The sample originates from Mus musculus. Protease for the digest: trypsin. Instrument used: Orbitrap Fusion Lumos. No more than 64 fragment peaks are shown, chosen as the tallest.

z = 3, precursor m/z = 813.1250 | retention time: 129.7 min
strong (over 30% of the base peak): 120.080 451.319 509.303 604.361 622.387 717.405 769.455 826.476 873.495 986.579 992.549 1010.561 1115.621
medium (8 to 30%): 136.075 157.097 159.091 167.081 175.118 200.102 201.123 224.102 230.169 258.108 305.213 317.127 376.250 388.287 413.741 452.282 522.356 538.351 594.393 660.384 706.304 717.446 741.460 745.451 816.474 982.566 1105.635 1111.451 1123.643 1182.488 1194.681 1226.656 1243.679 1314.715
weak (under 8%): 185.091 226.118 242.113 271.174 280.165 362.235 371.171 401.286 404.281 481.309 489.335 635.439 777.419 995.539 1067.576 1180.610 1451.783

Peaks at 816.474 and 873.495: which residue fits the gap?
Gap 57.021: glycine (G), residue mass 57.021.

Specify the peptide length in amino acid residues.
20 residues in total.

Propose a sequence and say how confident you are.
(+304.21)-GFLFGPSLAQELGVGC(+57.02)VLIR (near certain)

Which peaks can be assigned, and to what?
120.080	F immonium
157.097	internal GV
167.081	internal PS-H2O
175.118	y1
185.091	internal PS
200.102	internal AQ
201.123	internal SL
224.102	internal GPS-H2O
242.113	internal GPS
258.108	internal QE
271.174	y2-NH3
305.213	whole tag
317.127	internal VGC(+57.02)
362.235	b1
401.286	y3
481.309	a2
509.303	b2
594.393	a3
622.387	b3
660.384	y5
717.405	y6
741.460	a4
769.455	b4
816.474	y7
826.476	b5
873.495	y8
982.566	a7
986.579	y9
992.549	b7-H2O
1010.561	b7
1105.635	b8-H2O
1115.621	y10
1123.643	b8
1194.681	b9
1226.656	y11-NH3
1243.679	y11
1314.715	y12
1451.783	b11

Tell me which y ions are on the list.
y1, y3, y5, y6, y7, y8, y9, y10, y11 and y12.

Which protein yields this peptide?
Adenine phosphoribosyltransferase (Aprt, P08030), residues 68 to 87.